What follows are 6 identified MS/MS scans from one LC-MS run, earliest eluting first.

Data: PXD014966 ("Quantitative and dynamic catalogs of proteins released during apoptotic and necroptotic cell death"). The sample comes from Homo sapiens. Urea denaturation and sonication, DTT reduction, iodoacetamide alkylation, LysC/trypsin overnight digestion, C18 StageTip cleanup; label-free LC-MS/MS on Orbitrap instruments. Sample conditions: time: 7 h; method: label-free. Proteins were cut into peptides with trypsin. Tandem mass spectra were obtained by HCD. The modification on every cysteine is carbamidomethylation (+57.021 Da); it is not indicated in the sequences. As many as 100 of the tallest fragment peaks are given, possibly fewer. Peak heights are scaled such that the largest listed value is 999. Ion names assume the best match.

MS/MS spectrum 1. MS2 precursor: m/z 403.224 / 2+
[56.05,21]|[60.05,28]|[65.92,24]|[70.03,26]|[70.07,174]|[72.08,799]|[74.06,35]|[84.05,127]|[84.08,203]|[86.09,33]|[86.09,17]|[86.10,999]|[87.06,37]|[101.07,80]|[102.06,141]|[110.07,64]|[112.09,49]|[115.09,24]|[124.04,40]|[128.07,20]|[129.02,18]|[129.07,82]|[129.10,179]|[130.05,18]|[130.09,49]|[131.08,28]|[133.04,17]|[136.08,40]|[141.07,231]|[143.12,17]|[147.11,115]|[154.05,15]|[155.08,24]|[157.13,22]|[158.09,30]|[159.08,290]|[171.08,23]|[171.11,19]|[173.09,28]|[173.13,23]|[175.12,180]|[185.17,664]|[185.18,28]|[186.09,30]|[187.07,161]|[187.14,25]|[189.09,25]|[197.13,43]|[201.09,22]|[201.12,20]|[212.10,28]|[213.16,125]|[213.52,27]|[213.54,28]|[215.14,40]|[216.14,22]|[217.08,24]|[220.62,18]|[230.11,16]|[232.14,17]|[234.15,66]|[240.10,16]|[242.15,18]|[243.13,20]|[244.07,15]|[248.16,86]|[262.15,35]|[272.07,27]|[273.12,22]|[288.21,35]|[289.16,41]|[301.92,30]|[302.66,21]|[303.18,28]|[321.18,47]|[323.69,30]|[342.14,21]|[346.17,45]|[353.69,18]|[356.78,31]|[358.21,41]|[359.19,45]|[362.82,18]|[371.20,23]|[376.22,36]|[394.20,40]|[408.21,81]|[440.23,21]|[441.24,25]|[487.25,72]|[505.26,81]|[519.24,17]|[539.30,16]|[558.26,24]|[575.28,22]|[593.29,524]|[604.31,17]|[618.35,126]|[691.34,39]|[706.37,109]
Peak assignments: y1 = 147.11; y2 = 234.15; y3 = 321.18; y4 = 408.21; y6 = 593.29; y7 = 706.37; y7++ = 353.69; b2 = 213.16; y1-H2O = 129.10; y1-NH3 = 130.09; y2-H2O = 216.14; y5-NH3 = 519.24; y6-H2O = 575.28; a2 = 185.17; internal-LG-CO = 143.12; internal-GQ-CO = 158.09; internal-LG = 171.11; internal-GQ = 186.09; internal-GQS = 273.12; S immonium = 60.05; V immonium = 72.08; Q-NH3 immonium = 84.05; K-NH3 immonium = 84.08; L/I immonium = 86.10; Q immonium = 101.07
Proposed sequence: VLGQSSSK (0.99)

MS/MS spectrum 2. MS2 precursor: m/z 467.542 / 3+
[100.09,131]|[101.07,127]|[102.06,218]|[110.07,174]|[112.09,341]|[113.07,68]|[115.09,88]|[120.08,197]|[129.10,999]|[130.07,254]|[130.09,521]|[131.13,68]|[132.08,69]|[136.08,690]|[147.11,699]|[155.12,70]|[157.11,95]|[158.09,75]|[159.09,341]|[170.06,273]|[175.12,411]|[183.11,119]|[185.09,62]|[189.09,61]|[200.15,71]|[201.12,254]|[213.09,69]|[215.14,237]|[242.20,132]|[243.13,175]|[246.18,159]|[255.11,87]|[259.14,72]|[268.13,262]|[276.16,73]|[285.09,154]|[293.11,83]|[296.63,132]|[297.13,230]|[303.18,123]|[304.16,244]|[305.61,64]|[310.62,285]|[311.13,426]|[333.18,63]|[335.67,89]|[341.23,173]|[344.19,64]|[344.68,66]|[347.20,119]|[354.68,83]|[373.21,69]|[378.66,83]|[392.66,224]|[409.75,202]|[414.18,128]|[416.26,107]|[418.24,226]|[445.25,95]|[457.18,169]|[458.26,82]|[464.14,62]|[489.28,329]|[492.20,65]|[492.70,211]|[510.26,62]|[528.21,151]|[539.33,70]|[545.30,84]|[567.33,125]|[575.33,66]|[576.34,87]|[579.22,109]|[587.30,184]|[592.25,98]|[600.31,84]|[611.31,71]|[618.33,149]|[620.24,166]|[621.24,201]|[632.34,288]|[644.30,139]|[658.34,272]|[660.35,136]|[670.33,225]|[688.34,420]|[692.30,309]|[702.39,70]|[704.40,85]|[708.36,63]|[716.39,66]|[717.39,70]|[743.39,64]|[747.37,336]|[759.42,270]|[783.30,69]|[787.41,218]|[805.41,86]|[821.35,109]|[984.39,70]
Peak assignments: y1 = 175.12; y2 = 276.16; y3 = 347.20; y4 = 418.24; y5 = 489.28; y6 = 618.33; b3 = 341.23; b5 = 620.24; b5++ = 310.62; b6 = 783.30; b8++ = 492.20; y1-H2O = 157.11; y1-NH3 = 158.09; y2-NH3 = 259.14; y6-H2O = 600.31; a2 = 242.20; a5 = 592.25; E immonium = 102.06; R-NH3 immonium = 112.09; Y immonium = 136.08
Proposed sequence: RLAPEYEAAATR and an iron(III) ion in place of three protons (+52.911 Da), position not fixed by the fragments (0.90)

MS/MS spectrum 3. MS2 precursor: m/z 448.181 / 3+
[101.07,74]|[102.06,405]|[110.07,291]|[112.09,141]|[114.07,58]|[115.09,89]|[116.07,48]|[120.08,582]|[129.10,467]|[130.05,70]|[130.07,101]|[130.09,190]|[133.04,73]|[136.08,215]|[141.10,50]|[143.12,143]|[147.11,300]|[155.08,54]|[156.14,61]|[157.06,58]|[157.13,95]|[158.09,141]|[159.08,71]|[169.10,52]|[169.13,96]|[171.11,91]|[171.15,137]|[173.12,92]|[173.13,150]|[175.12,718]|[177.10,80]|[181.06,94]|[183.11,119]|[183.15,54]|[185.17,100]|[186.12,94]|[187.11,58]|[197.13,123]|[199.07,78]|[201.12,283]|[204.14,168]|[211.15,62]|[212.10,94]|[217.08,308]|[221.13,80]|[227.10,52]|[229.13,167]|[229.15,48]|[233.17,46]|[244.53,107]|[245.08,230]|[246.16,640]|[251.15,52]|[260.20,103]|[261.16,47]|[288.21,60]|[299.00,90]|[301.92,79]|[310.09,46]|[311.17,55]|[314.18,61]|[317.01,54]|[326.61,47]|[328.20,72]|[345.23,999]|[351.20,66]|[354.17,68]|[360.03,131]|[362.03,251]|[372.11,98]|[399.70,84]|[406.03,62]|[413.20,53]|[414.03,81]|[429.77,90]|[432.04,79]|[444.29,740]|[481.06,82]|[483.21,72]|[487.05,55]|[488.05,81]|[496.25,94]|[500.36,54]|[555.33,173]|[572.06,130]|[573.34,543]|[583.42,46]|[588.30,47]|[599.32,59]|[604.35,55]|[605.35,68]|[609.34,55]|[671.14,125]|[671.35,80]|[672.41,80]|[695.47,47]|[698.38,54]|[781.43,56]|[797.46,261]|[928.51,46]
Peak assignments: y1 = 175.12; y2 = 246.16; y3 = 345.23; y3++ = 173.12; y4 = 444.29; y5 = 573.34; y6 = 672.41; b4 = 572.06; b5 = 671.14; y1-NH3 = 158.09; y2-NH3 = 229.13; y3-NH3 = 328.20; y5-H2O = 555.33; E immonium = 102.06; R-NH3 immonium = 112.09; C(cam) immonium = 133.04
Proposed sequence: DECNVVEVVAR with an iron(III) ion in place of three protons (+52.911 Da) (unlocalised) (0.90)

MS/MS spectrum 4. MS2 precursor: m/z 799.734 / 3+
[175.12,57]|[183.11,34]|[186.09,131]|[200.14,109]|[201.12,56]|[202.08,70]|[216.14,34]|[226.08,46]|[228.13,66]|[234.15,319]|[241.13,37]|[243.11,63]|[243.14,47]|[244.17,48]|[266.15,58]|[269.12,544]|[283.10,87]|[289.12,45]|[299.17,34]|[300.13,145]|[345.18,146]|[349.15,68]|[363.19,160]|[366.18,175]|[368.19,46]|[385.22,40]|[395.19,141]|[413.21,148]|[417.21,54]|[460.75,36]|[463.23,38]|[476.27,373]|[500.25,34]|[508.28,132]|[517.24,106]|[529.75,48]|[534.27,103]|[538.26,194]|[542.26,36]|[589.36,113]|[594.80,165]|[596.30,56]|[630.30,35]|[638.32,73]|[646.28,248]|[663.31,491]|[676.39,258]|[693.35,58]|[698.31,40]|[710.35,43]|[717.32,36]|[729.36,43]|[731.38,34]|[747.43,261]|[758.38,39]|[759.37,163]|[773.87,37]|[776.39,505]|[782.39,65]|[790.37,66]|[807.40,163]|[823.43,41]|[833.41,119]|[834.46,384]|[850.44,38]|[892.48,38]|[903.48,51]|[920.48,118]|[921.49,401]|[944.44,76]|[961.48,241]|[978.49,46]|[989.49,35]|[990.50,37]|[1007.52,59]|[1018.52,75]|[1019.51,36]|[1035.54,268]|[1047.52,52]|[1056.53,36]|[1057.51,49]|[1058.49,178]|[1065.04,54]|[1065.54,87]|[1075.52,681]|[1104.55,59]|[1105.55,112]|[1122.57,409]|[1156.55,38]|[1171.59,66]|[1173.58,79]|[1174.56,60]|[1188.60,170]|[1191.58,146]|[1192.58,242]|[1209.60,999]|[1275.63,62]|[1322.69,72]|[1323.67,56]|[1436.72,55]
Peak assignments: y2 = 234.15; y3 = 363.19; y4 = 476.27; y5 = 589.36; y6 = 676.39; y7 = 747.43; y8 = 834.46; y9 = 921.49; y10 = 1035.54; y11 = 1122.57; y12 = 1209.60; y13 = 1322.69; y14 = 1436.72; y21++ = 1065.04; b3 = 269.12; b4 = 366.18; b5 = 463.23; b6 = 534.27; b7 = 663.31; b8 = 776.39; b9 = 833.41; b10 = 961.48; b11 = 1075.52; b12 = 1188.60; b13 = 1275.63; y2-H2O = 216.14; y3-H2O = 345.18; y9-H2O = 903.48; y11-H2O = 1104.55; y11-NH3 = 1105.55; y12-H2O = 1191.58; y12-NH3 = 1192.58; y14-NH3++ = 710.35; y21-NH3++ = 1056.53; b4-NH3 = 349.15; b6-NH3 = 517.24; b7-NH3 = 646.28; b8-H2O = 758.38; b8-NH3 = 759.37; b10-NH3 = 944.44; b11-H2O = 1057.51; b11-NH3 = 1058.49; b12-NH3 = 1171.59; a3 = 241.13; a11 = 1047.52; internal-IS-H2O = 183.11; internal-GQ = 186.09; internal-NI-CO = 200.14; internal-IS = 201.12; internal-SN = 202.08; internal-NI = 228.13; internal-QN = 243.11; internal-EI = 243.14; internal-PPA = 266.15; internal-SSN = 289.12; internal-IGQ = 299.17; internal-GQN = 300.13; internal-PPAE = 395.19; internal-IGQN = 413.21; internal-PPAEI = 508.28; internal-PAEIGQ = 596.30; y21++ M+1 = 1065.54
Proposed sequence: PGNPPAEIGQNISSNSSASILESK (0.99)

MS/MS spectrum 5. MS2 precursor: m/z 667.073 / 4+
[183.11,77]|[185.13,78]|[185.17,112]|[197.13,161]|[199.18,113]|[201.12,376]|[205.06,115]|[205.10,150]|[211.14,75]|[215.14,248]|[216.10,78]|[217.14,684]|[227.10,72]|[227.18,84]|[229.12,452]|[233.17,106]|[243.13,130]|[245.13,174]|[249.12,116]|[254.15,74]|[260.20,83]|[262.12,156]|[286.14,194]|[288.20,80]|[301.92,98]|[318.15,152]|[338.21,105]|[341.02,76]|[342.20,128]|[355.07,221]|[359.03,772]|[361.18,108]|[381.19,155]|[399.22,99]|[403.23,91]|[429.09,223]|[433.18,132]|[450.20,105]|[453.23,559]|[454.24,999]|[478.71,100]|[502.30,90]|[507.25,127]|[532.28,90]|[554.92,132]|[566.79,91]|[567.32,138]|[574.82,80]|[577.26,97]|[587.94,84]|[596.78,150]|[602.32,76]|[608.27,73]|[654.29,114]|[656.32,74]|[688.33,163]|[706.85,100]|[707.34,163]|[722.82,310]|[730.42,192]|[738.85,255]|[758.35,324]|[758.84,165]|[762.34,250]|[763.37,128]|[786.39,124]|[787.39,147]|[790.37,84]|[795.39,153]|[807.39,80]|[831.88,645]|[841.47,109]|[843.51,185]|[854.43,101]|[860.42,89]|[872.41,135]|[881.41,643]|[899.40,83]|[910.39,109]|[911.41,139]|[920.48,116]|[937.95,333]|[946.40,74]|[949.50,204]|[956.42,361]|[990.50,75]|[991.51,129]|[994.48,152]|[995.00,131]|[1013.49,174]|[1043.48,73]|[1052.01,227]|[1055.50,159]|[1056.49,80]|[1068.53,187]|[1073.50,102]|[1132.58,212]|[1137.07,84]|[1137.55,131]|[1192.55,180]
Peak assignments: y3 = 361.18; y5 = 577.26; y7 = 762.34; y8 = 899.40; y8++ = 450.20; y9 = 956.42; y9++ = 478.71; y10 = 1055.50; y11 = 1192.55; y11++ = 596.78; y12++ = 654.29; y13++ = 722.82; y14++ = 758.35; y15++ = 831.88; y15+++ = 554.92; y16++ = 881.41; y16+++ = 587.94; y17++ = 937.95; y18++ = 994.48; y19++ = 1052.01; y21++ = 1137.07; y22+++ = 807.39; b2 = 245.13; y16-H2O++ = 872.41; y19-NH3++ = 1043.48; a2 = 217.14; internal-GLD = 286.14; internal-LM[Oxidation]G = 318.15; internal-LDL = 342.20; internal-GLDL = 399.22; internal-M[Oxidation]GLD = 433.18
Proposed sequence: MLM[Oxidation]GLDLLVFAHDHVGHGQSEGER picked at isotope +1 (0.95)

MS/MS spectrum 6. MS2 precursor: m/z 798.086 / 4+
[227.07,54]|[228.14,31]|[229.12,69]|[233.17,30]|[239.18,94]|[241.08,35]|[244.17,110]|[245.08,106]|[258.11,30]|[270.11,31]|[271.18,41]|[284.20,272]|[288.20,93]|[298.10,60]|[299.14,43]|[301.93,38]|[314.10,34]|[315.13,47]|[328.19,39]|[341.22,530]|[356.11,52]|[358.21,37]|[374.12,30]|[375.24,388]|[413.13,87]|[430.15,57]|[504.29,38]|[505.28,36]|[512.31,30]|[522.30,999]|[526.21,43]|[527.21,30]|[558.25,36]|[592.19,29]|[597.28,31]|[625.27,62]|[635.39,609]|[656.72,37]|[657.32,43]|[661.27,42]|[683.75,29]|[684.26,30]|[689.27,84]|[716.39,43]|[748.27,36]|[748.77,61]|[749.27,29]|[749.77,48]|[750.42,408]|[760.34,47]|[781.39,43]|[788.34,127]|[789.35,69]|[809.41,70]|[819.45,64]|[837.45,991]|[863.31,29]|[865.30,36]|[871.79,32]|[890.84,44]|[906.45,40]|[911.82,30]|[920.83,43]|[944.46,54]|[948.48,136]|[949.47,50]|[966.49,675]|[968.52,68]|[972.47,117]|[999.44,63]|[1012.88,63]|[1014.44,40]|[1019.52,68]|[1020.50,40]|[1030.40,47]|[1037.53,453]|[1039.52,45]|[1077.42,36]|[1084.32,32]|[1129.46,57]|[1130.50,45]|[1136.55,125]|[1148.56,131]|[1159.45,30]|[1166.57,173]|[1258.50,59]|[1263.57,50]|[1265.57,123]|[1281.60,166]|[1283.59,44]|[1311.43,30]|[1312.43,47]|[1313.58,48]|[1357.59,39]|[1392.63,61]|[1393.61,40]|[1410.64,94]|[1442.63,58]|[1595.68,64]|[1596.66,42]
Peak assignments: y2 = 288.20; y3 = 375.24; y4 = 522.30; y5 = 635.39; y6 = 750.42; y7 = 837.45; y8 = 966.49; y9 = 1037.53; y10 = 1166.57; y11 = 1281.60; y12 = 1410.64; b3 = 284.20; b5 = 512.31; b7 = 809.41; b8 = 972.47; b11++ = 683.75; b12++ = 748.27; y2-NH3 = 271.18; y3-NH3 = 358.21; y4-H2O = 504.29; y4-NH3 = 505.28; y8-H2O = 948.48; y8-NH3 = 949.47; y9-H2O = 1019.52; y9-NH3 = 1020.50; y10-H2O = 1148.56; y12-H2O = 1392.63; y12-NH3 = 1393.61; a8 = 944.46; internal-DE-H2O = 227.07; internal-LD = 229.12; internal-DE = 245.08; internal-QE = 258.11; internal-GQE = 315.13; internal-VLD = 328.19; internal-EDE-H2O = 356.11; internal-EDE = 374.12; internal-DCH = 413.13; internal-LDCH = 526.21; b12++ M+1 = 748.77
Proposed sequence: ALVLDCHYPEDEVGQEDEAESDIFSIR plus an iron(III) ion in place of three protons (+52.911 Da), site not determined (0.90)